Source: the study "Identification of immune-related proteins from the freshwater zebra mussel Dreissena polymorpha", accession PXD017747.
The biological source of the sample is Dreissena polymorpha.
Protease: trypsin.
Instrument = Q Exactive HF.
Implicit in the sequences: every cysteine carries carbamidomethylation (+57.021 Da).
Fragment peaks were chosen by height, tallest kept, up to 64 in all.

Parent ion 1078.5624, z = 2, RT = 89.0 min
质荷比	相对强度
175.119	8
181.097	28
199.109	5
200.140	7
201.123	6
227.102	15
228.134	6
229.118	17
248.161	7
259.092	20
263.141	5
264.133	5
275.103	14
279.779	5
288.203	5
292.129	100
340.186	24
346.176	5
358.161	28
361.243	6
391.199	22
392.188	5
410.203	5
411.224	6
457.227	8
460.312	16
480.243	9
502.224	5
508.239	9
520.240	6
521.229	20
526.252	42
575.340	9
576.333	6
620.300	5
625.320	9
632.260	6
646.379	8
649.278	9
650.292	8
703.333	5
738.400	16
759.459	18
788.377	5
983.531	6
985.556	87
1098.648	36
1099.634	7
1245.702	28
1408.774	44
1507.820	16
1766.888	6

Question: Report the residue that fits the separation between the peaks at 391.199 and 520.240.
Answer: With a residue mass of 129.043, glutamate (E) matches the gap of 129.041.

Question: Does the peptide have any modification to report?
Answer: Negative.

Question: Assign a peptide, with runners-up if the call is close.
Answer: YQVEEVYFLPEIADVLTK (confident, 99%)

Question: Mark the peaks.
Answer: int. PE-CO 199.109, int. QV-CO 200.140, int. VE-CO 201.123, int. PE 227.102, int. QV 228.134, int. VE 229.118, y2 248.161, int. EE 259.092, int. VY 263.141, a2 264.133, b2-NH3 275.103, b2 292.129, int. LPE 340.186, int. VEE 358.161, y3 361.243, b3 391.199, int. PEIA 411.224, int. VEEV 457.227, y4 460.312, b4-H2O 502.224, b4 520.240, int. PEIAD 526.252, y5 575.340, int. PEIADV 625.320, b5-NH3 632.260, y6 646.379, b5 649.278, y7 759.459, y9 985.556, y10 1098.648, y11 1245.702, y12 1408.774, y13 1507.820

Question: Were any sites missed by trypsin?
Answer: Zero.